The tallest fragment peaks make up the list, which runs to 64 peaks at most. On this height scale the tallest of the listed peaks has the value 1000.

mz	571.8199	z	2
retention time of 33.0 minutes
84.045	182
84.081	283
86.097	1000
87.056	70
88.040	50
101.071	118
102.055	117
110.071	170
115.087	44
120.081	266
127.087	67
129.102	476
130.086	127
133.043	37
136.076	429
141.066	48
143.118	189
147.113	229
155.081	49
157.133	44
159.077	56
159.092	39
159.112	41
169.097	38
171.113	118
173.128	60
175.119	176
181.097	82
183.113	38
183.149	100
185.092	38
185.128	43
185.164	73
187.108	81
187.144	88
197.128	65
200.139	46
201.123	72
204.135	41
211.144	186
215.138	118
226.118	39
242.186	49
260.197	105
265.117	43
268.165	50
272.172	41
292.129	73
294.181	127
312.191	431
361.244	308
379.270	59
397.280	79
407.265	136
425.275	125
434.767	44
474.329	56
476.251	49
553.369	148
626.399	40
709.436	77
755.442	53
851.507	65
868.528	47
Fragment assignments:
* 86.097 = imm(L/I)
* 136.076 = imm(Y)
* 84.045 = imm(Q-NH3)
* 175.119 = y1
* 101.071 = imm(Q)
* 709.436 = y6
* 292.129 = b2
* 851.507 = y8
* 272.172 = y2
Interpretation: YQAAPQLVPR
Reliability: 55%
Runners-up: other (45%)
Measured neutral mass: 1141.625 Da

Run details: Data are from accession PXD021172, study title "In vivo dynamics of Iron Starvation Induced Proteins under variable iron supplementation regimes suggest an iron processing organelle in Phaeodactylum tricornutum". The sample material stems from Phaeodactylum tricornutum. Conditions of this sample: material: cells. Cleavage enzyme: trypsin. MS instrument: Q Exactive Plus.